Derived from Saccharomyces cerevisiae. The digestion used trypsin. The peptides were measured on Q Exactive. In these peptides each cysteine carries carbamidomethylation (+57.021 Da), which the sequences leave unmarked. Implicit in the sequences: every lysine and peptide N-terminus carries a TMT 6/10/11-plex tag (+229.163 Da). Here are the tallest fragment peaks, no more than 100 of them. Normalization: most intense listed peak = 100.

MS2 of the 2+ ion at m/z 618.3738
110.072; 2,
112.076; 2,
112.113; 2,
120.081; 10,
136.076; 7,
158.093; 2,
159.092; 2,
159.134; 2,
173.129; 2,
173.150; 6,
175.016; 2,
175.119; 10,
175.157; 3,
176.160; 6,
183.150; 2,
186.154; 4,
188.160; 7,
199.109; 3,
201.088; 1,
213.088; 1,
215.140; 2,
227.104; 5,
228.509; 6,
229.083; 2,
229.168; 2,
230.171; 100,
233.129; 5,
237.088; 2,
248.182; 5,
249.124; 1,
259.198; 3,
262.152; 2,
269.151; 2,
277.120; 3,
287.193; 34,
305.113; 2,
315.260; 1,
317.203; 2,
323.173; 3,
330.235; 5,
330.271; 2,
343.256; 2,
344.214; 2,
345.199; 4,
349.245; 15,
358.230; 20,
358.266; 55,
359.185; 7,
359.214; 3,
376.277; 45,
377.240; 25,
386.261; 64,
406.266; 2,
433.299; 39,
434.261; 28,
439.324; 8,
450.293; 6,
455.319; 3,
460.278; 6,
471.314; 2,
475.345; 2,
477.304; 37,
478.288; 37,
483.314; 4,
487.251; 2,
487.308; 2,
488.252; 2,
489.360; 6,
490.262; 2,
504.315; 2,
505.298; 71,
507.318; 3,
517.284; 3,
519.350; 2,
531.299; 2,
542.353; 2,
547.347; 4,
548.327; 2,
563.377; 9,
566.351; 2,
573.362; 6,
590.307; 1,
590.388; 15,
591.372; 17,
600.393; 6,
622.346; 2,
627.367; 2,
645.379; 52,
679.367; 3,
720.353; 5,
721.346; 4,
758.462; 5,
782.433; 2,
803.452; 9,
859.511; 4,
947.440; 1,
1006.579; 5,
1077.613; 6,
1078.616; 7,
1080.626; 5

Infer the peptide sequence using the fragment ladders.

From precursor m/z 618.3738 and charge 2+, the neutral mass comes to 1234.733 Da.

The y series is read from the C-terminus and starts from water plus a proton (19.018):
y1 376.277: +357.259 = K(+229.16)
y2 433.299: +57.022 = G
y3 548.327: +115.028 = D
y4 645.379: +97.052 = P
y5 758.462: +113.083 = L/I
y6 859.511: +101.049 = T
From: last y ion; to: whole peptide (MH+); difference: 376.23 = F with the terminal +229.16

b series, reading in from the N-terminus, initial value a proton (1.007):
b1 377.240: +376.233 = F with the terminal +229.16
b2 478.288: +101.048 = T
b3 591.372: +113.084 = L/I
b5 803.452: +212.080 = a mass that would fit D + P
From the last b ion to the whole peptide (MH+ - H2O): 414.28 = a mass that would fit G + K(+229.16)

We match the spectrum to FTIPDGK, calculated mass 1234.733 Da. Note that the steps do not separate L from I.

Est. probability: 0.99
Labelled peaks: 376.277 = y_1+ +K, 433.299 = y_2+ +G, 548.327 = y_3+ +D, 645.379 = y_4+ +P, 758.462 = y_5+ +I, 859.511 = y_6+ +T, 377.240 = b_1+ +F, 478.288 = b_2+ +T, 591.372 = b_3+ +I, 803.452 = b_5+ +PD, 358.266 = y_1-H2O+, 531.299 = y_3-NH3+, 627.367 = y_4-H2O+, 460.278 = b_2-H2O+, 573.362 = b_3-H2O+, 349.245 = a_1+, 450.293 = a_2+, 563.377 = a_3+, 120.081 = immonium F, 230.171 = whole tag